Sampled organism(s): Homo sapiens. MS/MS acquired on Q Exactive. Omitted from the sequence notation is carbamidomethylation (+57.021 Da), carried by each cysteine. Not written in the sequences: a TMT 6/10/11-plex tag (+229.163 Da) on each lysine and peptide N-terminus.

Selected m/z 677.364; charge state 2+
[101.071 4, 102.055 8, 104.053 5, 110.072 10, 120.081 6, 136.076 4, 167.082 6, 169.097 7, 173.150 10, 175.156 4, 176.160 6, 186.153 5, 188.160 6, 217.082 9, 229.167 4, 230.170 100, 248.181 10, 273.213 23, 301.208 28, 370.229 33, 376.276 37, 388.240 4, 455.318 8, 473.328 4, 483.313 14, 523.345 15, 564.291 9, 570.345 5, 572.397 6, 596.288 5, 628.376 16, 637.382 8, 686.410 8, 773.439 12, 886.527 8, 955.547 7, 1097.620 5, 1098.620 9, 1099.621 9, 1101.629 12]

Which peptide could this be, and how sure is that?
  AS(+79.97)ISYFK (0.99)

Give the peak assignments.
376.276 y1, 523.345 y2, 686.410 y3, 773.439 y4, 886.527 y5, 301.208 b1, 955.547 y6-98, 370.229 b2-98, 483.313 b3-98, 570.345 b4-98, 273.213 a1, 628.376 prec-98^2+, 120.081 immonium F, 136.076 immonium Y, 230.170 tag ion

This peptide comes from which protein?
SWI/SNF-related matrix-associated actin-dependent regulator of chromatin subfamily A containing DEAD/H box 1 (SMARCAD1, Q9H4L7), residues 78 to 84.

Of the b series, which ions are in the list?
b1.